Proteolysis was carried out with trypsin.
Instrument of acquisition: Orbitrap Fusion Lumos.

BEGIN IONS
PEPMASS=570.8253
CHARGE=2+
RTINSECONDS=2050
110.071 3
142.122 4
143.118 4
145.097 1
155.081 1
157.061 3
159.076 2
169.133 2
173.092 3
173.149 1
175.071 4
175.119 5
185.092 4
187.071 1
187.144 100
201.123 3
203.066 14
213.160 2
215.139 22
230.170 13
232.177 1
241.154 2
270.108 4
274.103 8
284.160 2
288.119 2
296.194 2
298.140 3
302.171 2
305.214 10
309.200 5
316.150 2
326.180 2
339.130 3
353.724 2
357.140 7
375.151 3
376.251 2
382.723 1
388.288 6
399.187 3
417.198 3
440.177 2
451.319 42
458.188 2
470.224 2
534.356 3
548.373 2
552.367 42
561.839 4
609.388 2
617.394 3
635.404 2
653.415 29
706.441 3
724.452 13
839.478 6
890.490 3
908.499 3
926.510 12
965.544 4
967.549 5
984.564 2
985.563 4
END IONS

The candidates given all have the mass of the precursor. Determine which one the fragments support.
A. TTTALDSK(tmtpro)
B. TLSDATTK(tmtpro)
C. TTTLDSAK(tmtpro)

TLSDATTK(tmtpro) (B). Series b and y, matched ions: 1 for A, 9 for B and 2 for C.

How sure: 99%
Ion assignments: 145.097 is int. AT-28, 155.081 is int. AT-18, 159.076 is int. DA-28, 173.092 is int. AT, 175.071 is int. SD-28, 187.071 is int. DA, 187.144 is a2, 201.123 is int. LS, 203.066 is int. SD, 215.139 is b2, 270.108 is int. DAT-18, 274.103 is int. SDA, 284.160 is b3-18, 288.119 is int. DAT, 298.140 is int. LSD-18, 302.171 is b3, 305.214 is intact tag, 316.150 is int. LSD, 353.724 is y4-18^2, 375.151 is int. SDAT, 399.187 is b4-18, 417.198 is b4, 451.319 is y1, 470.224 is b5-18, 534.356 is y2-18, 552.367 is y2, 635.404 is y3-18, 653.415 is y3, 706.441 is y4-18, 724.452 is y4, 839.478 is y5, 908.499 is y6-18, 926.510 is y6